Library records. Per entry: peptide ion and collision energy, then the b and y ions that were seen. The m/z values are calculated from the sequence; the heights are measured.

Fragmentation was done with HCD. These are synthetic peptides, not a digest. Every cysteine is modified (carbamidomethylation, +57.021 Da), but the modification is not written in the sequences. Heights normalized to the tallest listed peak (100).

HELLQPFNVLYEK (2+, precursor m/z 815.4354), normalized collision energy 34
147.113 20 "y1"
267.109 100 "b2"
276.155 14 "y2"
359.698 2 "b6++"
380.193 46 "b3"
433.232 2 "b7++"
439.219 28 "y3"
490.253 2 "b8++"
493.277 28 "b4"
505.271 2 "y8++"
539.788 15 "b9++"
552.303 24 "y4"
621.336 55 "b5"
651.371 8 "y5"
765.414 8 "y6"
865.457 6 "b7"
912.483 3 "y7"
979.500 16 "b8"
1009.535 55 "y8"
1078.568 17 "b9"
1137.594 5 "y9"
1191.652 8 "b10"
1250.678 9 "y10"
1354.715 2 "b11"
1363.762 14 "y11"
1483.758 1 "b12"
1492.805 5 "y12"

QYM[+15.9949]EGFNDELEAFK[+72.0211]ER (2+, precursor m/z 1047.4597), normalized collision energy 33
175.119 40 "y1"
292.129 25 "b2"
304.162 27 "y2"
439.165 14 "b3"
504.278 52 "y3"
568.207 3 "b4"
625.229 2 "b5"
651.346 52 "y4"
722.383 100 "y5"
851.426 76 "y6"
964.510 65 "y7"
1093.552 65 "y8"
1208.579 55 "y9"
1322.622 100 "y10"
1469.691 36 "y11"
1526.712 79 "y12"
1655.755 33 "y13"
1802.790 3 "y14"

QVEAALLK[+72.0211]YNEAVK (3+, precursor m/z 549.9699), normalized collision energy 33
147.113 70 "y1"
159.113 2 "y3++"
228.134 10 "b2"
357.177 34 "b3"
428.214 100 "b4"
463.271 4 "b8++"
499.251 67 "b5"
612.335 42 "b6"
725.419 8 "b7"

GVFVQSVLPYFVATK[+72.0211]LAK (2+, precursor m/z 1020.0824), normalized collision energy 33
147.113 3 "y1"
157.097 6 "b2"
218.150 3 "y2"
304.166 56 "b3"
331.234 4 "y3"
403.234 14 "b4"
531.293 3 "b5"
531.350 13 "y4"
605.348 1 "y10++"
618.325 6 "b6"
632.398 18 "y5"
703.435 19 "y6"
717.393 2 "b7"
802.503 10 "y7"
830.477 1 "b8"
949.572 10 "y8"
1112.635 5 "y9"
1209.688 100 "y10"
1322.772 51 "y11"
1421.840 10 "y12"
1508.872 18 "y13"
1636.931 6 "y14"
1735.999 1 "y15"

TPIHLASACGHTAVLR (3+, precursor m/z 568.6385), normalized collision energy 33
175.119 50 "y1"
199.108 48 "b2"
288.203 16 "y2"
312.192 11 "b3"
348.711 17 "y6++"
377.222 9 "y7++"
387.271 14 "y3"
449.251 25 "b4"
457.237 27 "y8++"
458.309 43 "y4"
492.756 23 "y9++"
536.272 46 "y10++"
559.356 100 "y5"
562.335 14 "b5"
571.790 70 "y11++"
573.280 8 "b11++"
623.803 4 "b12++"
628.332 56 "y12++"
633.372 7 "b6"
696.415 15 "y6"
696.862 74 "y13++"
753.437 49 "y7"
791.441 5 "b8"
801.930 4 "y15++"
913.467 31 "y8"
951.472 5 "b9"
984.504 16 "y9"
1008.493 14 "b10"
1071.536 24 "y10"
1142.573 71 "y11"
1255.658 23 "y12"

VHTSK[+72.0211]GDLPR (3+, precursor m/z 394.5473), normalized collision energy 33
136.589 2 "y2++"
175.119 100 "y1"
193.132 1 "y3++"
237.135 57 "b2"
272.172 50 "y2"
313.169 1 "b5++"
338.182 19 "b3"
341.680 1 "b6++"
385.256 46 "y3"
399.193 2 "b7++"
425.214 3 "b4"
500.283 15 "y4"
557.304 41 "y5"
625.330 2 "b5"
682.352 5 "b6"
757.420 1 "y6"
797.379 5 "b7"
844.452 1 "y7"
945.500 1 "y8"

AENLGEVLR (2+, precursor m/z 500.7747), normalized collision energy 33
175.119 19 "y1"
201.087 33 "b2"
287.171 1 "y5++"
288.203 7 "y2"
315.130 25 "b3"
387.271 15 "y3"
428.214 2 "b4"
465.256 1 "y8++"
516.314 18 "y4"
573.336 100 "y5"
686.420 28 "y6"
800.462 61 "y7"
929.505 2 "y8"